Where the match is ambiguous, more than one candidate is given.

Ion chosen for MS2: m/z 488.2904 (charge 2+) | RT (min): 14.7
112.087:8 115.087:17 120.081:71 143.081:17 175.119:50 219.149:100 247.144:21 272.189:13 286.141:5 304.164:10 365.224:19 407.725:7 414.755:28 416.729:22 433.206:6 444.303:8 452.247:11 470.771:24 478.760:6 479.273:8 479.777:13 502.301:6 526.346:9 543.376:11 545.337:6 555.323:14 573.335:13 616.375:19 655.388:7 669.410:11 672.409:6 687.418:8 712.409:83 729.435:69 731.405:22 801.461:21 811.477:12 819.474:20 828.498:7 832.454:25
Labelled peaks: y1 +R = 175.12 | y3 +IR = 444.30 | y4 +V = 543.38 | y4(2+) = 272.19 | y5 +E = 672.41 | y6 +G = 729.44 | y6(2+) = 365.22 | y7 +V = 828.50 | y7(2+) = 414.76 | b2 +FV = 247.14 | b3 +G = 304.16 | b4 +E = 433.21 | b7 +VIR = 801.46 | y4-17 = 526.35 | y5-17 = 655.39 | y6-17 = 712.41 | y7-17 = 811.48 | a2 = 219.15 | parent-17(2+) = 479.78 | internal VGE = 286.14 | R-17 immonium = 112.09 | F immonium = 120.08
Proposed peptide: FVGEVIRR
Conf.: very strong
Calculated mass: 974.5661 Da
Precursor mass error: +0.1 ppm
Matched intensity: 69%
Source protein: Large ribosomal subunit protein uL6 (rplF, B2UQM5)
Taxon: Akkermansia muciniphila

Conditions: Sample: Akkermansia muciniphila ATCC BAA-835. Sample conditions: strain: MucT (ATCC BAA-835); material: cells; medium: basal medium; treatment: vehicle control; time: 21 h. Digestion: trypsin. MS instrument: Orbitrap Exploris 480 | fragmentation: HCD.